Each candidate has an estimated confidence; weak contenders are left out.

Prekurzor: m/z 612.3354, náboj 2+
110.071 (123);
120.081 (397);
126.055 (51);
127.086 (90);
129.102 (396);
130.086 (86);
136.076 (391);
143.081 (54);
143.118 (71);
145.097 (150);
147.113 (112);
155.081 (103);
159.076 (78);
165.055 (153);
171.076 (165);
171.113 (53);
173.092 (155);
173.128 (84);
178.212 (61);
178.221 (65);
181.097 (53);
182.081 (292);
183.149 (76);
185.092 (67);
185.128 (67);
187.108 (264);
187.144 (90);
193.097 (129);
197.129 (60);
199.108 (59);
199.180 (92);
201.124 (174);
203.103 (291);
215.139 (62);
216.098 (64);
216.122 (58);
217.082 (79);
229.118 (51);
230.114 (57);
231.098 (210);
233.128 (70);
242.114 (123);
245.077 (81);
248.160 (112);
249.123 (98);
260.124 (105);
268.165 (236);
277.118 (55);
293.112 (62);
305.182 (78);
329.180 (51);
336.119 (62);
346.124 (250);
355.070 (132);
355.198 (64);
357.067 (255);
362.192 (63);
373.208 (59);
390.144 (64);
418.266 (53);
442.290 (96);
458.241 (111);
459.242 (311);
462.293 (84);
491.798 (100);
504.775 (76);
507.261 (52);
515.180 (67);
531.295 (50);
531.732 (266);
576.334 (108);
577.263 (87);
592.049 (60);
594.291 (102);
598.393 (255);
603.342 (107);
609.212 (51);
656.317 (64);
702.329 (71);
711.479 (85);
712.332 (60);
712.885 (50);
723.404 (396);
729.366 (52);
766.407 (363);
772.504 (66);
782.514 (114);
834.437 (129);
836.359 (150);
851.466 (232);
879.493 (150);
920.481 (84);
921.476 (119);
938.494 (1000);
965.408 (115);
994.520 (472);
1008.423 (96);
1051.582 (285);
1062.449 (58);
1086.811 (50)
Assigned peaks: 938.494 -> y8+, 120.081 -> F immonium, 723.404 -> y6+, 129.102 -> y1-H2O+, 1051.582 -> y9+, 268.165 -> b3-H2O+, 851.466 -> y7+, 173.092 -> b2+, 145.097 -> a2+, 834.437 -> y7-NH3+, 921.476 -> y8-NH3+, 147.113 -> y1+, 248.160 -> y2+, 576.334 -> y5+, 155.081 -> b2-H2O+, 130.086 -> y1-NH3+, 920.481 -> y8-H2O+, 462.293 -> y4+, 355.198 -> b4-H2O+, 373.208 -> b4+, 329.180 -> int ISQ
Assignment: ATISQFNTLTK, confident
Elemental formula: C54H90N14O18
Calculated mass: 1222.6558 Da
Precursor mass error: +0.4 ppm
Explained intensity: 32%
Bonds covered: 8 of 10
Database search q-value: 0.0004
Source protein: Ral guanine nucleotide dissociation stimulator-like 1 (RGL1, Q9NZL6)
Location: 278-288
Organism: Homo sapiens

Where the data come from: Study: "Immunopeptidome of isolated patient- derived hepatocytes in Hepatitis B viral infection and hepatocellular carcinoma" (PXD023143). The sample comes from Homo sapiens. Recorded for this sample: extract: HLA-I bound peptides (immunoprecipitation). The spectra come from peptides that were not subjected to protease digestion. The mass spectrometer used was Orbitrap Fusion Lumos, with HCD as the fragmentation method.